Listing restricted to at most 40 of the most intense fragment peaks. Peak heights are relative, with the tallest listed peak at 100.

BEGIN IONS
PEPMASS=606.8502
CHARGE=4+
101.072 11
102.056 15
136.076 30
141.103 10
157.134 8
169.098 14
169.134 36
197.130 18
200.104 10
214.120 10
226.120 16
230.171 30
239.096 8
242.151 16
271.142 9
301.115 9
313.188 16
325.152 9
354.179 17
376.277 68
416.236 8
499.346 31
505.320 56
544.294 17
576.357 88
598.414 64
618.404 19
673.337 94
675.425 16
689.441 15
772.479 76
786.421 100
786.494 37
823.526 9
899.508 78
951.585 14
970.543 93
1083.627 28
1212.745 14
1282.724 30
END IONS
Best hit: [+229.1629]-DAQELLAIQAAAVQ[+0.9840]PVAEK[+229.1629]
Match probability: 55%
Could also be: [+229.1629]-DAQELLAIQAAAVQPVAEK[+229.1629] isolated at M+1, probability 35%; [+229.1629]-DAQELLAIQ[+0.9840]AAAVQPVAEK[+229.1629], probability 5%
Source protein: Phasin (phaP1, Q0KBV4)
Residues: 60-78
Species: Cupriavidus necator
Observed mass: 2423.372 Da
Peak identities (top candidate):
* 101.072 = imm. Q
* 102.056 = imm. E
* 169.134 = int PV-CO
* 197.130 = int PV
* 200.104 = int AQ
* 214.120 = int AAA
* 230.171 = cleaved tag
* 242.151 = int IQ
* 271.142 = int QAA
* 313.188 = int AIQ
* 376.277 = y1
* 416.236 = b2
* 505.320 = y2
* 544.294 = b3
* 576.357 = y3
* 673.337 = b4
* 675.425 = y4
* 772.479 = y5
* 786.421 = b5
* 899.508 = b6
* 970.543 = b7
* 1083.627 = b8
* 1282.724 = b10

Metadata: This sample is of Cupriavidus necator H16 origin. Sample conditions: strain: H16; material: cells. The peptides come from proteins digested with trypsin. MS/MS acquired on Q Exactive. Fragments with a clear isotope pattern were recalculated as singly charged ions.